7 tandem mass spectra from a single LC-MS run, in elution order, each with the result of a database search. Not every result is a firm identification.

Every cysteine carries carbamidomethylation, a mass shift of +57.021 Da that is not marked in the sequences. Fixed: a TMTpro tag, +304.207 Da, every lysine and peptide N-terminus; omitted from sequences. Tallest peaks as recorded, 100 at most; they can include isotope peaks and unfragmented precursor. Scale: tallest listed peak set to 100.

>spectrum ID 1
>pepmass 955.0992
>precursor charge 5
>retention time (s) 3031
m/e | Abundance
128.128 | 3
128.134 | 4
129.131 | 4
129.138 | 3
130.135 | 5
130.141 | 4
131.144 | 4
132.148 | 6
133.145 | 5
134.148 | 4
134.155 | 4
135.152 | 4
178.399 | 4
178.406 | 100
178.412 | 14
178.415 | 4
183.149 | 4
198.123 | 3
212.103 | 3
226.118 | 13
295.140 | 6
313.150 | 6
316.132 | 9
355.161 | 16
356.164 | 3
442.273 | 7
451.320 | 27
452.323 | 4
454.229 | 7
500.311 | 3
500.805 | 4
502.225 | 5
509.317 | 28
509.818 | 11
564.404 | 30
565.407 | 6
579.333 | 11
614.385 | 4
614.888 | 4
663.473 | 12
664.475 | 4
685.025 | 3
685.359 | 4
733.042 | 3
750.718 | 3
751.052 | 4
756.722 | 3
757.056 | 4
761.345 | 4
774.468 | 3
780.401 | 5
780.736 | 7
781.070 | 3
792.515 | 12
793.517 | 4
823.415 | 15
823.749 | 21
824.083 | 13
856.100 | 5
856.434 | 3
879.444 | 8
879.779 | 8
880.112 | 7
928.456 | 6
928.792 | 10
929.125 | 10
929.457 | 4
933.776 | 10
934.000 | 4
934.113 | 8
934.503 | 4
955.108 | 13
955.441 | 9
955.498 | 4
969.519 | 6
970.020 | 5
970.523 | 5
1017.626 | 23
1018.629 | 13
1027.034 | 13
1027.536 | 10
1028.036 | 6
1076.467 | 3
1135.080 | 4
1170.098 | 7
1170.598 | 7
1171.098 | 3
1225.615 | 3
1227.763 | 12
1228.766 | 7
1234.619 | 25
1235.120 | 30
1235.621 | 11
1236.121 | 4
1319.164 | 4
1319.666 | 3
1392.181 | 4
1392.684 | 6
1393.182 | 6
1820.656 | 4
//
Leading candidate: HHPSNKEEEGLAN(deam)GSAAEPAM(ox)PNTYGVEPLPQEVLK picked at isotope +1
ID confidence: 90%
Share of listed intensity explained: 75%; Protein's organism: Homo sapiens
What each peak is:
mz,ion
451.320,y(1)
564.404,y(2)
663.473,y(3)
792.515,y(4)
1017.626,y(6)
509.317,y(6)^2
1227.763,y(8)
614.385,y(8)^2
442.273,b(1)
579.333,b(2)
934.000,b(11)^2
969.519,b(12)^2
1027.034,b(13)^2
685.025,b(13)^3
733.042,b(15)^3
756.722,b(16)^3
1170.098,b(17)^2
780.401,b(17)^3
1234.619,b(18)^2
823.415,b(18)^3
879.444,b(20)^3
1392.181,b(21)^2
928.456,b(21)^3
500.311,y(6)-H2O^2
500.805,y(6)-NH3^2
1225.615,b(18)-H2O^2
198.123,int PQ-CO
212.103,int PN
226.118,int PQ
295.140,int PNT-H2O
313.150,int PNT
316.132,int PAM(ox)
355.161,int PQE
454.229,int PQEV
128.128,tag reporter
128.134,tag reporter
129.131,tag reporter
129.138,tag reporter
130.135,tag reporter
130.141,tag reporter
131.144,tag reporter
132.148,tag reporter
133.145,tag reporter
134.148,tag reporter
134.155,tag reporter
135.152,tag reporter
356.164,int PQE iso1
452.323,y(1) iso1
509.818,y(6)^2 iso1
565.407,y(2) iso1
614.888,y(8)^2 iso1
664.475,y(3) iso1
685.359,b(13)^3 iso1
757.056,b(16)^3 iso1
780.736,b(17)^3 iso1
781.070,b(17)^3 iso2
793.517,y(4) iso1
823.749,b(18)^3 iso1
824.083,b(18)^3 iso2
879.779,b(20)^3 iso1
880.112,b(20)^3 iso2
928.792,b(21)^3 iso1
929.125,b(21)^3 iso2
929.457,b(21)^3 iso3
934.503,b(11)^2 iso1
970.020,b(12)^2 iso1
970.523,b(12)^2 iso2
1018.629,y(6) iso1
1027.536,b(13)^2 iso1
1028.036,b(13)^2 iso2
1170.598,b(17)^2 iso1
1171.098,b(17)^2 iso2
1228.766,y(8) iso1
1235.120,b(18)^2 iso1
1235.621,b(18)^2 iso2
1236.121,b(18)^2 iso3
1392.684,b(21)^2 iso1
1393.182,b(21)^2 iso2

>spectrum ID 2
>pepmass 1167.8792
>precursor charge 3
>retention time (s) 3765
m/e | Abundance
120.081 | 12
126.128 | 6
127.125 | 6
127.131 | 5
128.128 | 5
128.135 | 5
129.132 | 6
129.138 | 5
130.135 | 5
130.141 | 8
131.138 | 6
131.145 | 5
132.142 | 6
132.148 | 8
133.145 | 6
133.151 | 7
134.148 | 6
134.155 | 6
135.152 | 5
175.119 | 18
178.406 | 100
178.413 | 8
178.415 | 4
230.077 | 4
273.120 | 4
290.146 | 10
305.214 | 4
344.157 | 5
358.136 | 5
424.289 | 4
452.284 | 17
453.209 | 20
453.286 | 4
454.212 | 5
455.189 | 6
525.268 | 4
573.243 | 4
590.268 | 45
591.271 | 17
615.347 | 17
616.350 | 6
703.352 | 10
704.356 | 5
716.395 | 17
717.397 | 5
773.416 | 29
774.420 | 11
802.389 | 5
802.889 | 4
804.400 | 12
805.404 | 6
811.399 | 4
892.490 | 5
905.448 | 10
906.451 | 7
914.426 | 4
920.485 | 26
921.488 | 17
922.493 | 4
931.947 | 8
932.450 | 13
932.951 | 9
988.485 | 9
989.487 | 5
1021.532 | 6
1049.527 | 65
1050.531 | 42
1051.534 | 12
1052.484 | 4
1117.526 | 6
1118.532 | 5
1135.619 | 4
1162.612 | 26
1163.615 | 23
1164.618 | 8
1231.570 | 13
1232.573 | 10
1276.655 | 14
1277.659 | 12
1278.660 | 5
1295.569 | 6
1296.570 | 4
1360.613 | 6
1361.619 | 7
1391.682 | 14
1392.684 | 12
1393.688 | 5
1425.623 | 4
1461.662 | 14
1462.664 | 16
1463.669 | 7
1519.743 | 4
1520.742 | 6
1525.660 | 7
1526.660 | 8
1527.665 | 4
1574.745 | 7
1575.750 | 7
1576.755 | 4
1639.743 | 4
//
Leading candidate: FYTGFEINDQTGNALTENEM(ox)TTIHYDR picked at isotope +1
ID confidence: 98%
Share of listed intensity explained: 83%; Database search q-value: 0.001; Protein's organism: Homo sapiens
What each peak is:
mz,ion
175.119,y(1)
290.146,y(2)
453.209,y(3)
590.268,y(4)
703.352,y(5)
804.400,y(6)
905.448,y(7)
1052.484,y(8)
1295.569,y(10)
1525.660,y(12)
452.284,b(1)
615.347,b(2)
716.395,b(3)
773.416,b(4)
920.485,b(5)
1049.527,b(6)
1162.612,b(7)
1276.655,b(8)
1391.682,b(9)
1519.743,b(10)
273.120,y(2)-NH3
573.243,y(4)-NH3
988.485,y(8)-CH4SO
1117.526,y(9)-CH4SO
1231.570,y(10)-CH4SO
1360.613,y(11)-CH4SO
1461.662,y(12)-CH4SO
1574.745,y(13)-CH4SO
424.289,a(1)
892.490,a(5)
1021.532,a(6)
230.077,int ND
344.157,int TGNA
358.136,int NDQ
120.081,immonium F
305.214,intact tag
126.128,tag reporter
127.125,tag reporter
127.131,tag reporter
128.128,tag reporter
128.135,tag reporter
129.132,tag reporter
129.138,tag reporter
130.135,tag reporter
130.141,tag reporter
131.138,tag reporter
131.145,tag reporter
132.142,tag reporter
132.148,tag reporter
133.145,tag reporter
133.151,tag reporter
134.148,tag reporter
134.155,tag reporter
135.152,tag reporter
453.286,b(1) iso1
454.212,y(3) iso1
591.271,y(4) iso1
616.350,b(2) iso1
704.356,y(5) iso1
717.397,b(3) iso1
774.420,b(4) iso1
805.404,y(6) iso1
906.451,y(7) iso1
921.488,b(5) iso1
922.493,b(5) iso2
989.487,y(8)-CH4SO iso1
1050.531,b(6) iso1
1051.534,b(6) iso2
1118.532,y(9)-CH4SO iso1
1163.615,b(7) iso1
1164.618,b(7) iso2
1232.573,y(10)-CH4SO iso1
1277.659,b(8) iso1
1278.660,b(8) iso2
1296.570,y(10) iso1
1361.619,y(11)-CH4SO iso1
1392.684,b(9) iso1
1393.688,b(9) iso2
1462.664,y(12)-CH4SO iso1
1463.669,y(12)-CH4SO iso2
1520.742,b(10) iso1
1526.660,y(12) iso1
1527.665,y(12) iso2
1575.750,y(13)-CH4SO iso1
1576.755,y(13)-CH4SO iso2

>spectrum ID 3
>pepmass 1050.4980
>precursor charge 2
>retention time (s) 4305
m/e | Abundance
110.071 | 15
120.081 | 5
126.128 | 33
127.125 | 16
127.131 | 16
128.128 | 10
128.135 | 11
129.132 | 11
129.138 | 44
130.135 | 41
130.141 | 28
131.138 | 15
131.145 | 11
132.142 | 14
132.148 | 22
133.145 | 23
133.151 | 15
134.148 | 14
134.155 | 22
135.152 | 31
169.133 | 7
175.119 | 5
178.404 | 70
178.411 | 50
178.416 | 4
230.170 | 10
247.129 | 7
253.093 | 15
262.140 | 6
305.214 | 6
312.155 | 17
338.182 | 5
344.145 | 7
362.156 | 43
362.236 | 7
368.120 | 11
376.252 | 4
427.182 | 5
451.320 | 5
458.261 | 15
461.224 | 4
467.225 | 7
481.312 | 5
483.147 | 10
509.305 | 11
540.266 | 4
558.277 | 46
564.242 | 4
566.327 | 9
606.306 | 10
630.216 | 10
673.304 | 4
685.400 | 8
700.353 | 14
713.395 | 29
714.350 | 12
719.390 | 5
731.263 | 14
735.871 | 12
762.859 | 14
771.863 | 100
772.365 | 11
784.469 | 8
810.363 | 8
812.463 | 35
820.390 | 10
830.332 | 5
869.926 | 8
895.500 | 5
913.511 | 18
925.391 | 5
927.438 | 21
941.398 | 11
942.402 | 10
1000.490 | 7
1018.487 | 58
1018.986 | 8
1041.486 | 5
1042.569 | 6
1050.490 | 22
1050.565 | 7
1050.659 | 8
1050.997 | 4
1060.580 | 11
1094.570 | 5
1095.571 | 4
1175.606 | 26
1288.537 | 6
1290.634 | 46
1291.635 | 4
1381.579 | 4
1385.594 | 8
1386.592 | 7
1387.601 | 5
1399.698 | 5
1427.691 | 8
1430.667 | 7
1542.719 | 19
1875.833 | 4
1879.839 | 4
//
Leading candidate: GEDIFLDM(ox)FEDEYR picked at isotope +1
ID confidence: 65%
What each peak is:
mz,ion
175.119,y(1)
338.182,y(2)
467.225,y(3)
362.236,b(1)
606.306,b(3)
719.390,b(4)
1094.570,b(7)
564.242,y(4)-H2O
941.398,y(7)-CH4SO
120.081,immonium F
305.214,intact tag
126.128,tag reporter
127.125,tag reporter
127.131,tag reporter
128.128,tag reporter
128.135,tag reporter
129.132,tag reporter
129.138,tag reporter
130.135,tag reporter
130.141,tag reporter
131.138,tag reporter
131.145,tag reporter
132.142,tag reporter
132.148,tag reporter
133.145,tag reporter
133.151,tag reporter
134.148,tag reporter
134.155,tag reporter
135.152,tag reporter
942.402,y(7)-CH4SO iso1
1095.571,b(7) iso1

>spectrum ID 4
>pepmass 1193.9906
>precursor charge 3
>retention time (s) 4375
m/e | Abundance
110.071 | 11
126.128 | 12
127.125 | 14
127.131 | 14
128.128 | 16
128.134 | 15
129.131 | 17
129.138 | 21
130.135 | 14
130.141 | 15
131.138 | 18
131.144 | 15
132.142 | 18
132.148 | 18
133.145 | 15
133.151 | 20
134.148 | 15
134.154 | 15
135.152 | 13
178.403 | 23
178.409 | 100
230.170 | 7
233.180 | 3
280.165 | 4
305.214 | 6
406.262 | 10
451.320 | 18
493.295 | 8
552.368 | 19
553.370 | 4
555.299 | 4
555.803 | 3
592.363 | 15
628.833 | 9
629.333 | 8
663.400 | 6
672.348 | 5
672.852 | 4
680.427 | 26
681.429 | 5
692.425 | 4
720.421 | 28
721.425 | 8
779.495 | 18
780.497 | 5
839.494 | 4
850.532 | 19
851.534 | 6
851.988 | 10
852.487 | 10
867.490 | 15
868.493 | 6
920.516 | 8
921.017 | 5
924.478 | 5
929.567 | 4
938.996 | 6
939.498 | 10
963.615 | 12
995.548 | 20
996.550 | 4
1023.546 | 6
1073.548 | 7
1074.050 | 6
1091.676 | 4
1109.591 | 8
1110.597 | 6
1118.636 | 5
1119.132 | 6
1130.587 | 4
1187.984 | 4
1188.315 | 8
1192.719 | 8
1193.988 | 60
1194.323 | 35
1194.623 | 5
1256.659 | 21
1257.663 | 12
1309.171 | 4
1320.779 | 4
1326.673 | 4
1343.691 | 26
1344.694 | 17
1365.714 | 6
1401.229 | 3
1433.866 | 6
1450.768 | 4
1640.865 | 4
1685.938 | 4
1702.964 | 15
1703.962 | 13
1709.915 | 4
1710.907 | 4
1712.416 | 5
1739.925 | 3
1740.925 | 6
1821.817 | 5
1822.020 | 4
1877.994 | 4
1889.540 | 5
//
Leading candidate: TSVQFQNFSPTVVHPGDLQTQLAVQTK picked at isotope +1
ID confidence: 99%
Share of listed intensity explained: 70%; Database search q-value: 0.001; Protein's organism: Homo sapiens
What each peak is:
mz,ion
451.320,y(1)
552.368,y(2)
680.427,y(3)
779.495,y(4)
850.532,y(5)
963.615,y(6)
1091.676,y(7)
1320.779,y(9)
1433.866,y(10)
1702.964,y(13)
851.988,y(13)^2
920.516,y(14)^2
1118.636,y(18)^2
406.262,b(1)
493.295,b(2)
592.363,b(3)
720.421,b(4)
867.490,b(5)
995.548,b(6)
1109.591,b(7)
1256.659,b(8)
1343.691,b(9)
1640.865,b(12)
1739.925,b(13)
938.996,b(14)^2
1073.548,b(17)^2
663.400,y(3)-NH3
1685.938,y(13)-NH3
1822.020,y(14)-H2O
1326.673,b(9)-NH3
692.425,a(4)
839.494,a(5)
1187.984,parent-NH3^3
110.071,immonium H
305.214,intact tag
126.128,tag reporter
127.125,tag reporter
127.131,tag reporter
128.128,tag reporter
128.134,tag reporter
129.131,tag reporter
129.138,tag reporter
130.135,tag reporter
130.141,tag reporter
131.138,tag reporter
131.144,tag reporter
132.142,tag reporter
132.148,tag reporter
133.145,tag reporter
133.151,tag reporter
134.148,tag reporter
134.154,tag reporter
135.152,tag reporter
553.370,y(2) iso1
681.429,y(3) iso1
721.425,b(4) iso1
780.497,y(4) iso1
851.534,y(5) iso1
852.487,y(13)^2 iso1
868.493,b(5) iso1
921.017,y(14)^2 iso1
939.498,b(14)^2 iso1
996.550,b(6) iso1
1074.050,b(17)^2 iso1
1110.597,b(7) iso1
1119.132,y(18)^2 iso1
1188.315,parent-NH3^3 iso1
1257.663,b(8) iso1
1344.694,b(9) iso1
1703.962,y(13) iso1
1740.925,b(13) iso1

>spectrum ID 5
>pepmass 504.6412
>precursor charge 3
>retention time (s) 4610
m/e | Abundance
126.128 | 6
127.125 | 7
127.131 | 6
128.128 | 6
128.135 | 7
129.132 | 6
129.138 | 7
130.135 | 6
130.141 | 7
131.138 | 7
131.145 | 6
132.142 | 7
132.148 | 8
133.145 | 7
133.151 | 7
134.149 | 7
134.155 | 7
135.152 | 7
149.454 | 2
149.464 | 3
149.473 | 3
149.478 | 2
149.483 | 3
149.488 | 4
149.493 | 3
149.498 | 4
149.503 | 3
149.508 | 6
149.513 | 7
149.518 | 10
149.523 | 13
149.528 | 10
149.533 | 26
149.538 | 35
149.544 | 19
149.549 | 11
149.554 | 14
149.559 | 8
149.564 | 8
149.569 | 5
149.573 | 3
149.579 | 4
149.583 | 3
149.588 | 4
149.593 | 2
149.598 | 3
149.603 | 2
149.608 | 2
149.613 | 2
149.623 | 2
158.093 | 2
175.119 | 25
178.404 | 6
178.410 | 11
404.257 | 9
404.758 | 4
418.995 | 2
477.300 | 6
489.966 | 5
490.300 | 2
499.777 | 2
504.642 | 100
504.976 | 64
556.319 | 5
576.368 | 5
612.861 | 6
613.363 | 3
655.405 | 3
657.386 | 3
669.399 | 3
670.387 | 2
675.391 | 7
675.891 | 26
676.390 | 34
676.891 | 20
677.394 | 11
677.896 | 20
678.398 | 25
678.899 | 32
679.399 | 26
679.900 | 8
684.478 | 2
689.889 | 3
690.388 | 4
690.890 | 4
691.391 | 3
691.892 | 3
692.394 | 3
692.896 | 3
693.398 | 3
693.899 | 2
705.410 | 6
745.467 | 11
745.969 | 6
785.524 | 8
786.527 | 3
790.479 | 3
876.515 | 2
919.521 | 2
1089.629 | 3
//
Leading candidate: TAVETAVLLLR with a sodium ion in place of a proton (+21.982 Da) (unlocalised)
ID confidence: 40%
What each peak is:
mz,ion
175.119,y(1)
684.478,y(6)
785.524,y(7)
477.300,b(2)
576.368,b(3)
158.093,y(1)-NH3
919.521,y(8)-NH3
1089.629,y(10)-NH3
504.642,parent^3
126.128,tag reporter
127.125,tag reporter
127.131,tag reporter
128.128,tag reporter
128.135,tag reporter
129.132,tag reporter
129.138,tag reporter
130.135,tag reporter
130.141,tag reporter
131.138,tag reporter
131.145,tag reporter
132.142,tag reporter
132.148,tag reporter
133.145,tag reporter
133.151,tag reporter
134.149,tag reporter
134.155,tag reporter
135.152,tag reporter
504.976,parent^3 iso1
786.527,y(7) iso1

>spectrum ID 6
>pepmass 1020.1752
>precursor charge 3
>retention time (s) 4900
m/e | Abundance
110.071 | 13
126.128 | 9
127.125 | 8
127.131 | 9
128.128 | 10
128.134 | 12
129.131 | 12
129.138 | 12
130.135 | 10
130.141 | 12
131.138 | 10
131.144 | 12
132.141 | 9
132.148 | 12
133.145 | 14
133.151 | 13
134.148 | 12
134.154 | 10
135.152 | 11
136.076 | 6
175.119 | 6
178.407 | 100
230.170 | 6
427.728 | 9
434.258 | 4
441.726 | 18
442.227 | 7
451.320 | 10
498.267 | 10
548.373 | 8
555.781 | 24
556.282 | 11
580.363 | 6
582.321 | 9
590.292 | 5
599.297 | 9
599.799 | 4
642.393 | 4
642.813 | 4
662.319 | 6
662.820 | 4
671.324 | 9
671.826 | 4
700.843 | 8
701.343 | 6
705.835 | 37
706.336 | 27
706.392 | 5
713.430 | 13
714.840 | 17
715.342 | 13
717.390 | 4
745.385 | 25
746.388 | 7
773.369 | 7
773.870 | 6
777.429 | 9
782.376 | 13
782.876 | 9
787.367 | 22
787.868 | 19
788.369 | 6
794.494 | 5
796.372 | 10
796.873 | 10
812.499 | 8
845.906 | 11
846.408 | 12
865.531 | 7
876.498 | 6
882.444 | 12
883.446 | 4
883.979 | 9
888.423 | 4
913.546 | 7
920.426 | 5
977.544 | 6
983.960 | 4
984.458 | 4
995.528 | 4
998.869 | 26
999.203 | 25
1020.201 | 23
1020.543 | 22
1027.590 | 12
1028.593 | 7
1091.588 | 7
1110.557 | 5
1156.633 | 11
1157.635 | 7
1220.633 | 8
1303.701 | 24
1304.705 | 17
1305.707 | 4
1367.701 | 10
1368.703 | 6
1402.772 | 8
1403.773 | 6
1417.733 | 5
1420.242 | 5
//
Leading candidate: YNYHLDSSGSYVFENTVATVM(ox)ALR picked at isotope +1
ID confidence: 99%
Share of listed intensity explained: 71%; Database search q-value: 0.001; Protein's organism: Homo sapiens
What each peak is:
mz,ion
175.119,y(1)
706.392,y(6)
777.429,y(7)
876.498,y(8)
977.544,y(9)
1091.588,y(10)
1220.633,y(11)
1367.701,y(12)
582.321,b(2)
745.385,b(3)
882.444,b(4)
441.726,b(4)^2
995.528,b(5)
498.267,b(5)^2
1110.557,b(6)
555.781,b(6)^2
599.297,b(7)^2
642.813,b(8)^2
671.324,b(9)^2
714.840,b(10)^2
796.372,b(11)^2
845.906,b(12)^2
983.960,b(14)^2
642.393,y(6)-CH4SO
713.430,y(7)-CH4SO
812.499,y(8)-CH4SO
913.546,y(9)-CH4SO
1027.590,y(10)-CH4SO
1156.633,y(11)-CH4SO
1303.701,y(12)-CH4SO
1402.772,y(13)-CH4SO
590.292,b(7)-H2O^2
662.319,b(9)-H2O^2
705.835,b(10)-H2O^2
787.367,b(11)-H2O^2
717.390,a(3)
110.071,immonium H
136.076,immonium Y
126.128,tag reporter
127.125,tag reporter
127.131,tag reporter
128.128,tag reporter
128.134,tag reporter
129.131,tag reporter
129.138,tag reporter
130.135,tag reporter
130.141,tag reporter
131.138,tag reporter
131.144,tag reporter
132.141,tag reporter
132.148,tag reporter
133.145,tag reporter
133.151,tag reporter
134.148,tag reporter
134.154,tag reporter
135.152,tag reporter
442.227,b(4)^2 iso1
556.282,b(6)^2 iso1
599.799,b(7)^2 iso1
662.820,b(9)-H2O^2 iso1
671.826,b(9)^2 iso1
706.336,b(10)-H2O^2 iso1
715.342,b(10)^2 iso1
746.388,b(3) iso1
787.868,b(11)-H2O^2 iso1
788.369,b(11)-H2O^2 iso2
796.873,b(11)^2 iso1
846.408,b(12)^2 iso1
883.446,b(4) iso1
984.458,b(14)^2 iso1
1028.593,y(10)-CH4SO iso1
1157.635,y(11)-CH4SO iso1
1304.705,y(12)-CH4SO iso1
1305.707,y(12)-CH4SO iso2
1368.703,y(12) iso1
1403.773,y(13)-CH4SO iso1

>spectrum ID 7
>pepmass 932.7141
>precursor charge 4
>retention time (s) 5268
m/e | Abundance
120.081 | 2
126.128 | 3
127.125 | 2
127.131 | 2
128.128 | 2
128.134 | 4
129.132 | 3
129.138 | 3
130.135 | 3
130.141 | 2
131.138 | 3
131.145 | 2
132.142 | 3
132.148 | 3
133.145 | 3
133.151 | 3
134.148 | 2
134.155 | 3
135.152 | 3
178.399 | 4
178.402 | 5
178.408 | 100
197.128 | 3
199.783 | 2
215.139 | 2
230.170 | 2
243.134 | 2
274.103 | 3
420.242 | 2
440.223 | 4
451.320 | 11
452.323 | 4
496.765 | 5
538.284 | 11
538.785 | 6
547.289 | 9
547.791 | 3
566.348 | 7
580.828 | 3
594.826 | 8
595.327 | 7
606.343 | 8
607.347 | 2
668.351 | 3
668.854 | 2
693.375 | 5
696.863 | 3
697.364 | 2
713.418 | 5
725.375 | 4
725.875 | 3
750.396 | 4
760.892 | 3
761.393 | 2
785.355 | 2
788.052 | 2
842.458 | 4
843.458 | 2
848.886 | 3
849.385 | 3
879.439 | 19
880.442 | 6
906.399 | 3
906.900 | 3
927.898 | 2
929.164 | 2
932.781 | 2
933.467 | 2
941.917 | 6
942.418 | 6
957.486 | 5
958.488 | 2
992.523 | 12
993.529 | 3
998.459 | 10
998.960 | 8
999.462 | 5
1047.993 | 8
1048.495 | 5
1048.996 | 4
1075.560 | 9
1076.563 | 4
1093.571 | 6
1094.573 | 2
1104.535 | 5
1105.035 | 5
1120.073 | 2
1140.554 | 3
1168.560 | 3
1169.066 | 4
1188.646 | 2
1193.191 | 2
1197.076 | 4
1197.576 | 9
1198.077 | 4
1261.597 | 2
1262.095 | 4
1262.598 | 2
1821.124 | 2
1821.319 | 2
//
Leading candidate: DSVSGELTLEGGALVLADQGVCCIDEFDK + a sodium ion in place of a proton (+21.982 Da) (site open)
ID confidence: 90%
Protein's organism: Homo sapiens
What each peak is:
mz,ion
451.320,y(1)
566.348,y(2)
713.418,y(3)
842.458,y(4)
957.486,y(5)
906.399,y(12)^2
941.917,y(13)^2
998.459,y(14)^2
1047.993,y(15)^2
1104.535,y(16)^2
1168.560,y(18)^2
1197.076,y(19)^2
1261.597,y(20)^2
420.242,b(1)
606.343,b(3)
693.375,b(4)
750.396,b(5)
879.439,b(6)
992.523,b(7)
1093.571,b(8)
1075.560,b(8)-H2O
1188.646,b(9)-H2O
274.103,int SGE
120.081,immonium F
126.128,tag reporter
127.125,tag reporter
127.131,tag reporter
128.128,tag reporter
128.134,tag reporter
129.132,tag reporter
129.138,tag reporter
130.135,tag reporter
130.141,tag reporter
131.138,tag reporter
131.145,tag reporter
132.142,tag reporter
132.148,tag reporter
133.145,tag reporter
133.151,tag reporter
134.148,tag reporter
134.155,tag reporter
135.152,tag reporter
452.323,y(1) iso1
607.347,b(3) iso1
843.458,y(4) iso1
880.442,b(6) iso1
906.900,y(12)^2 iso1
942.418,y(13)^2 iso1
958.488,y(5) iso1
993.529,b(7) iso1
998.960,y(14)^2 iso1
999.462,y(14)^2 iso2
1048.495,y(15)^2 iso1
1048.996,y(15)^2 iso2
1076.563,b(8)-H2O iso1
1094.573,b(8) iso1
1105.035,y(16)^2 iso1
1169.066,y(18)^2 iso1
1197.576,y(19)^2 iso1
1198.077,y(19)^2 iso2
1262.095,y(20)^2 iso1
1262.598,y(20)^2 iso2

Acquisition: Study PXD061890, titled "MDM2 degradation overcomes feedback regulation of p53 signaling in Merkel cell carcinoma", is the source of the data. The material is from Homo sapiens. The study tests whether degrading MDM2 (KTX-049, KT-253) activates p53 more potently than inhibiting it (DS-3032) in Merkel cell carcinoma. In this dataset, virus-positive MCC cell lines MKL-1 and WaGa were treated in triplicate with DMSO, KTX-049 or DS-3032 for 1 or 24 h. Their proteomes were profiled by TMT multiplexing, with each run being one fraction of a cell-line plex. Digest: trypsin. Acquired on Orbitrap Fusion Lumos with HCD.